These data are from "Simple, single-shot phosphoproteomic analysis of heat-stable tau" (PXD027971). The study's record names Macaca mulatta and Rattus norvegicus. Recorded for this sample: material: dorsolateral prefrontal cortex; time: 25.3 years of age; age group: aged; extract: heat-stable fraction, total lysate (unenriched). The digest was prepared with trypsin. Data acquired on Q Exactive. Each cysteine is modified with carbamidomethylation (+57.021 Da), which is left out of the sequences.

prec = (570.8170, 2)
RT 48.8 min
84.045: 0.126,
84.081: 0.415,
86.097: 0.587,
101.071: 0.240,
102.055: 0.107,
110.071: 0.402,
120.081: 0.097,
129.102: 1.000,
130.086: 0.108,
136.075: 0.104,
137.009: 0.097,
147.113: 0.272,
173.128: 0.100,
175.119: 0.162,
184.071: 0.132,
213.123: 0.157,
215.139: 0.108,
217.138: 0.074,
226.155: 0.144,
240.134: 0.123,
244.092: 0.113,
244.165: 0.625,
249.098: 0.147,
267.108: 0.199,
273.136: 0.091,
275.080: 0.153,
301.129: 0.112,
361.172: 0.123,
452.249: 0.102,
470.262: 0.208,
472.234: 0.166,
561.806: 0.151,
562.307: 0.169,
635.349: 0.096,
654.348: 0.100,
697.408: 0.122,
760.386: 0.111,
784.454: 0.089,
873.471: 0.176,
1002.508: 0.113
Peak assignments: y1 147.113 | y2 244.165 | y4 470.262 | y7 784.454 | b2 244.092 | y1-18 129.102 | y1-17 130.086 | y2-18 226.155 | y4-18 452.249 | b6-17 654.348 | a1 101.071 | precursor-18^2 561.806 | precursor-17^2 562.307 | imm. E-18 84.045 | imm. K-17 84.081 | imm. L/I 86.097 | imm. E 102.055
Hits: {"QDLSKVPEPK": "near certain"}
Elemental formula: C50H85N13O17
Precursor mass error: +0.7 ppm
Explained intensity: 59%
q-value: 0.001
Neutral mass: 1139.619 Da